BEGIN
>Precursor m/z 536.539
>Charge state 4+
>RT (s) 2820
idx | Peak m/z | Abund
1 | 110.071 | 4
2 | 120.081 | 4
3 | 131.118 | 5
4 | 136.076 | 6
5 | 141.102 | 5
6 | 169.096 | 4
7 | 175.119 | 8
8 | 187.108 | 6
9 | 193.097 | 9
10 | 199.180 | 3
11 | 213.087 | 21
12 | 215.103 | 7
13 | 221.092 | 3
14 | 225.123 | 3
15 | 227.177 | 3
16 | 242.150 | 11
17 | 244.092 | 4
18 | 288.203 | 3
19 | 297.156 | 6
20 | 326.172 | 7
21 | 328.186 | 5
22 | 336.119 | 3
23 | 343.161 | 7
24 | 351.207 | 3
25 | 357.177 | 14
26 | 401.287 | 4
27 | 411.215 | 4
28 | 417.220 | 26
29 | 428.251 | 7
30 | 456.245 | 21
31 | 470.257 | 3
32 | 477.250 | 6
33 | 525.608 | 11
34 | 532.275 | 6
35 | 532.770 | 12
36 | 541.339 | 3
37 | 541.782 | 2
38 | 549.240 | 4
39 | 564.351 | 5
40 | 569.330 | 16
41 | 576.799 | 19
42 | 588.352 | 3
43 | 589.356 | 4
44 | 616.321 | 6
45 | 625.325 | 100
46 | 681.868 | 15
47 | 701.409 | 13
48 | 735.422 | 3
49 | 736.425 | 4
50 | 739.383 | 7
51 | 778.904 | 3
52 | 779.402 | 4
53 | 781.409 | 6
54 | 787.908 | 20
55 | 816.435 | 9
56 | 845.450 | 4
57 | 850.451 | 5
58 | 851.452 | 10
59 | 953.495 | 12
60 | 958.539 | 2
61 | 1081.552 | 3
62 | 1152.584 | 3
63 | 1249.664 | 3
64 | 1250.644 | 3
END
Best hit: IQDVLPDLPAQHDHYLLR
Confidence in the match: almost certain
Modifications: none; Chemical formula: C97H151N27O28; Theoretical neutral mass: 2142.1222 Da; Bond coverage: 16 of 17; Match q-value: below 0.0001; Observed mass: 2142.127 Da; Order not shown by the fragments: I1-Q2
Fragment assignments: 110.071: imm H, 136.076: imm Y, 141.102: int PA-CO, 169.096: int PA, 175.119: y1, 187.108: int DV-CO, 199.180: int LL-CO, 213.087: int PD, 215.103: int DV, 225.123: b2-NH3, 227.177: int LL, 242.150: b2, 244.092: int QD, 288.203: y2, 297.156: int PAQ, 326.172: int LPD, 328.186: int DVL, 343.161: int QDV, 351.207: y5^2, 357.177: b3, 401.287: y3, 417.220: y10^3, 428.251: a4, 456.245: b4, 477.250: y7^2, 525.608: y13^3, 532.770: y8-NH3^2, 549.240: int PAQHD, 564.351: y4, 569.330: b5, 576.799: y9^2, 616.321: y10-H2O^2, 625.325: y10^2, 681.868: y11^2, 701.409: y5, 739.383: y12^2, 778.904: y13-H2O^2, 779.402: y13-NH3^2, 781.409: b7, 787.908: y13^2, 816.435: y6, 953.495: y7, 1081.552: y8, 1152.584: y9

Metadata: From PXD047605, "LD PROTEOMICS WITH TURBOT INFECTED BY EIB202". This one is from Scophthalmus maximus. Recorded for this sample: material: liver lipid droplets; time: 48 hours post-injection; treatment: PBS injection (control). Enzymatic digestion was performed using trypsin. Mass spectrometer: Q Exactive HF. Fragmentation method: HCD.